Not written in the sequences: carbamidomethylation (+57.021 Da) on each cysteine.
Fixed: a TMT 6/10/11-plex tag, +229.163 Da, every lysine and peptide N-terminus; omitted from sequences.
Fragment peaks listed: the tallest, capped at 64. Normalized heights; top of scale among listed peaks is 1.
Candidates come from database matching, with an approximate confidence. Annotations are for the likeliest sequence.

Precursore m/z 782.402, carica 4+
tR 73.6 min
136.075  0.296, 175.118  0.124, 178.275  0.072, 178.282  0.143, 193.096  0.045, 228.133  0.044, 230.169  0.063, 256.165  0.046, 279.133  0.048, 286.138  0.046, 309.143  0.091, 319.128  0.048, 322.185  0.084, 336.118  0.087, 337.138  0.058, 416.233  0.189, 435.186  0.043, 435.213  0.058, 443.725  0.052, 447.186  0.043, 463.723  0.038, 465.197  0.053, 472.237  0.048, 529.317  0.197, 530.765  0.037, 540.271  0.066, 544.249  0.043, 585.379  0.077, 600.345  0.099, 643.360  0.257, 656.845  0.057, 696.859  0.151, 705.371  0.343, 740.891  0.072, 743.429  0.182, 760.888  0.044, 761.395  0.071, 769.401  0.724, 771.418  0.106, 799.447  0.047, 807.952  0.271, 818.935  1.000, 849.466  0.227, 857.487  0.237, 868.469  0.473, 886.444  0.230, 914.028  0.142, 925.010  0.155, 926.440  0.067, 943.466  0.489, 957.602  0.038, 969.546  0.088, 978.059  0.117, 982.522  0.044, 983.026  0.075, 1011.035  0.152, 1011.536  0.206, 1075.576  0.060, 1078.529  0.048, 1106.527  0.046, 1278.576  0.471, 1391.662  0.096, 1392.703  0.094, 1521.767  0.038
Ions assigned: 136.075 (imm Y); 175.118 (y1); 228.133 (int. LN); 230.169 (whole tag); 256.165 (int. VVG); 286.138 (int. GDL); 336.118 (int. DGY); 416.233 (b2); 529.317 (b3); 643.360 (b4); 656.845 (y12^2); 696.859 (y13-NH3^2); 705.371 (y13^2); 740.891 (y14^2); 760.888 (y15-NH3^2); 761.395 (y15-NH3^2 isotope); 769.401 (y15^2); 771.418 (b5); 818.935 (y16^2); 849.466 (y8); 868.469 (y17^2); 886.444 (b6); 925.010 (y18^2); 926.440 (b7-NH3); 943.466 (b7); 982.522 (y19^2); 983.026 (y19^2 isotope); 1011.035 (y20^2); 1011.536 (y20^2 isotope); 1075.576 (y10-NH3); 1078.529 (a8); 1106.527 (b8); 1278.576 (b10); 1391.662 (b11); 1392.703 (y13-NH3)
Top candidate: ADLNQDGYGDLVVGAPGYSRPGHVQVGR
Confidence: 0.99
Also possible: n/a
Chemical formula: C133[13C]4H213N40[15N]O43
Calculated monoisotopic mass: 3125.5845 Da
Explained intensity: 74%
Bonds covered: 17 of 27
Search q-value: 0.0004
Specificity: one end was not made by the enzyme
Order taken from the database: A1-D2, G17-R20, P21-G27

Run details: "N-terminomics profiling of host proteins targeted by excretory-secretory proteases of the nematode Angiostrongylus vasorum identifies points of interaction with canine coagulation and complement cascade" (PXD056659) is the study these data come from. Species listed for the study: Canis lupus familiaris and Angiostrongylus vasorum. ProteoMiner enrichment, reduction/alkylation, TMT10plex N-terminal labelling, pooling, trypsin digestion, HPG-ALD polymer negative selection (TAILS), C18 cleanup; nanoLC C18 Orbitrap Fusion Lumos DDA, HCD, positive mode. Conditions of this sample: material: serum; health: healthy; tmt channels: Angiostrongylus vasorum ESP-treated and PBS control, 5 dogs each; extract: post-polymer N-terminal peptides (TAILS). Protease used: trypsin. The instrument was Orbitrap Fusion Lumos, and the fragmentation method was HCD.